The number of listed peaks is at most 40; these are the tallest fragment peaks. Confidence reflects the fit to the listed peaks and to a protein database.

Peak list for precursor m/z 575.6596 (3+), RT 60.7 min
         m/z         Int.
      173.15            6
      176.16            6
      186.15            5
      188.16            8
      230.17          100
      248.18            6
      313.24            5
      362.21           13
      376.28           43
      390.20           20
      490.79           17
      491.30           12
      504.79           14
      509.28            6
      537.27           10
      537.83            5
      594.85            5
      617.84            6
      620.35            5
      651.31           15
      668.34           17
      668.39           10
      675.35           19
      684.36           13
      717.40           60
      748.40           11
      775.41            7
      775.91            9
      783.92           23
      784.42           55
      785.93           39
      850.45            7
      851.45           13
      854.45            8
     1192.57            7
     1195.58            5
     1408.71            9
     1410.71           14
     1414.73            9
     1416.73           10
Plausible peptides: {"[TMT6plex]-C[Carbamidomethyl]FNK[TMT6plex]PEDK[TMT6plex]": "confident, 99%"}
Modified residues: a TMT 6/10/11-plex tag on the N-terminus, carbamidomethylation on C1, a TMT 6/10/11-plex tag on K4 and a TMT 6/10/11-plex tag on K8 | Chemical formula: C68[13C]12H128N15[15N]3O21S | Theoretical neutral mass: 1723.9536 Da | Mass error: +2.0 ppm | Explained intensity: 53% | Cleavages seen: 7 of 7 | Source protein: Ubiquitin-ribosomal protein eS31 fusion protein (Rps27a, P62983) | Observed mass: 1723.957 Da
Peaks accounted for:
230.17,cleaved tag
362.21,a(1)
376.28,y(1)
390.20,b(1)
491.30,y(2)
504.79,b(4)^2
509.28,a(2)
537.27,b(2)
537.83,y(5)^2
594.85,y(6)^2
617.84,b(6)^2
620.35,y(3)
651.31,b(3)
668.39,y(7)^2
675.35,b(7)^2
717.40,y(4)

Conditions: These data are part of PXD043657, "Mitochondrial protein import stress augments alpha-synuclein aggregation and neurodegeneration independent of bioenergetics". Sample origin: Mus musculus. Conditions of this sample: material: spinal cord, Triton X-100 insoluble fraction; extract: 0.5% Triton X-100 insoluble fraction. Digested with trypsin. The instrument was Orbitrap Fusion Lumos.